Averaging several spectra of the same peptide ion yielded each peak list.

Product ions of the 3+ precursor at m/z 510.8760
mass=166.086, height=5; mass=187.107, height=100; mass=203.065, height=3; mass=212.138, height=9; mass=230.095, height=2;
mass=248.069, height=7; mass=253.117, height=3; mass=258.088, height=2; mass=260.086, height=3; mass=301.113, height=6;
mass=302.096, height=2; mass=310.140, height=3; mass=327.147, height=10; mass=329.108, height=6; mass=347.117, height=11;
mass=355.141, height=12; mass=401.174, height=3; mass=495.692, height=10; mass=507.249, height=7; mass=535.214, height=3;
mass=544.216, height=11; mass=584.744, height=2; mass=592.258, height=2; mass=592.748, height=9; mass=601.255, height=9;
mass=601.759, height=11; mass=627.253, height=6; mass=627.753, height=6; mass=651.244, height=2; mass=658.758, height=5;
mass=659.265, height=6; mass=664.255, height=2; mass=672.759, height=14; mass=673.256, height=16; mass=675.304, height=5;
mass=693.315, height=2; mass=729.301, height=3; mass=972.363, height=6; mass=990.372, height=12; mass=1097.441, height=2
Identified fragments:
y2	187.107
b2	248.069
b6	729.301
b8	990.372
b8++	495.692
b9++	544.216
b10++	592.748
b11++	672.759
b8-H2O	972.363
b9-H2O++	535.214
b11-NH3++	664.255
int C(+57.02)P-CO	230.095
int C(+57.02)P	258.088
int C(+57.02)PP	355.141
b11++ isotope	673.256
Leading candidate: SC(+57.02)DKTHTC(+57.02)PPC(+57.02)PA (confidence 99%)
PTMs: carbamidomethylation on C2, carbamidomethylation on C8 and carbamidomethylation on C11; Formula: C60H95N19O22S3; Monoisotopic mass: 1529.6061 Da; Intensity explained: 62%; Bonds covered: 6 of 12; Residues whose order the peaks leave open: S1-C2, D3-H6, T7-C8, P12-A13

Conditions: Dissociation method: HCD.